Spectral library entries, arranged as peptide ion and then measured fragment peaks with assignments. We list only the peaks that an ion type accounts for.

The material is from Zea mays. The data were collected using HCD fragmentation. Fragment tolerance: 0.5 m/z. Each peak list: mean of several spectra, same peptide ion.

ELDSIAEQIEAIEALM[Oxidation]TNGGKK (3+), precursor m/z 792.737
• 910.2:100 (y17++)
• 215.2:70 (a2+)
• 1064.7:66 (y10+)
• 129.3:54 (y1-H2O+)
• 1377.8:51 (y13+)
• 874.7:44 (y16++)
• 1177.6:41 (y11+)
• 225.2:40 (b2-H2O+)
• 935.7:39 (y9+)
• 243.1:32 (b2+)
• 864.6:31 (y8+)
• 1065.7:31 (y10+ isotope)
• 314.3:30 (y3-H2O+)
• 1248.8:30 (y12+)
• 809.8:29 (y15++)
• 371.3:28 (y4-H2O+)
• 604.4:28 (y6+)
• 258.2:26 (y2-NH3+)
• 751.6:25 (y7+)
• 340.2:24 (b3-H2O+)
• 1067.9:24 (y20++)
• 468.3:24 (y9++)
• 966.6:24 (y18++)
• 936.7:24 (y9+ isotope)
How sure: near certain, 99%

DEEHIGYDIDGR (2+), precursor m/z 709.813
• 795.4:100 (y7+)
• 511.3:55 (b4+)
• 232.2:53 (y2+)
• 908.6:44 (y8+)
• 796.5:31 (y7+ isotope)
• 523.5:21 (y9++)
• 460.4:19 (y4+)
• 483.3:17 (a4+)
• 909.5:15 (y8+ isotope)
• 624.4:15 (b5+)
• 596.3:11 (a5+)
• 738.4:11 (y6+)
• 512.3:9 (b4+ isotope)
• 701.2:9 (precursor-H2O++)
• 681.3:8 (b6+)
• 245.2:8 (b2+)
• 1045.6:8 (y9+)
• 575.4:8 (y5+)
• 175.2:8 (y1+)
• 217.1:7 (a2+)
• 347.3:6 (y3+)
• 493.3:6 (b4-H2O+)
• 1187.6:6 (b10+)
• 136.1:6 (immonium Y)
• 625.4:5 (b5+ isotope)
• 959.5:5 (b8+)
• 739.4:5 (y6+ isotope)
• 778.5:5 (y7-NH3+)
• 652.5:4 (y11++)
• 330.2:4 (y3-NH3+)
• 215.2:4 (y2-NH3+)
• 158.2:4 (y1-NH3+)
• 844.4:4 (b7+)
How sure: near certain, 99%

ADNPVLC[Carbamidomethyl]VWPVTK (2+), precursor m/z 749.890
• 444.3:100 (y4+)
• 1002.6:63 (y8+)
• 889.6:50 (y7+)
• 630.5:39 (y5+)
• 1003.6:30 (y8+ isotope)
• 890.5:22 (y7+ isotope)
• 729.6:18 (y6+)
• 631.5:14 (y5+ isotope)
• 1101.7:13 (y9+)
• 381.3:11 (b4-NH3+)
• 612.5:7 (y5-H2O+)
• 427.3:4 (y4-NH3+)
How sure: near certain, 99%

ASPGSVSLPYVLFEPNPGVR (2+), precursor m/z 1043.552
• 1387.9:100 (y12+)
• 1388.9:41 (y12+ isotope)
• 639.5:21 (y6+)
• 1588.0:15 (y14+)
• 1028.7:15 (y9+)
• 915.6:11 (y8+)
• 428.3:9 (y4+)
• 1589.0:8 (y14+ isotope)
• 1500.9:8 (y13+)
• 1127.7:6 (y10+)
• 681.5:6 (b8-H2O+)
• 1029.7:5 (y9+ isotope)
• 640.5:5 (y6+ isotope)
• 295.3:4 (b4-H2O+)
• 481.3:4 (b6-H2O+)
• 964.7:4 (y18++)
• 1501.9:4 (y13+ isotope)
• 916.5:4 (y8+ isotope)
• 175.1:4 (y1+)
• 699.5:4 (b8+)
• 382.3:4 (b5-H2O+)
• 542.5:3 (y5+)
• 1687.2:3 (y15+)
• 400.3:3 (b5+)
• 568.4:3 (b7-H2O+)
• 622.4:3 (y6-NH3+)
• 586.4:2 (b7+)
• 499.3:2 (b6+)
• 159.1:2 (b2+)
How sure: near certain, 99%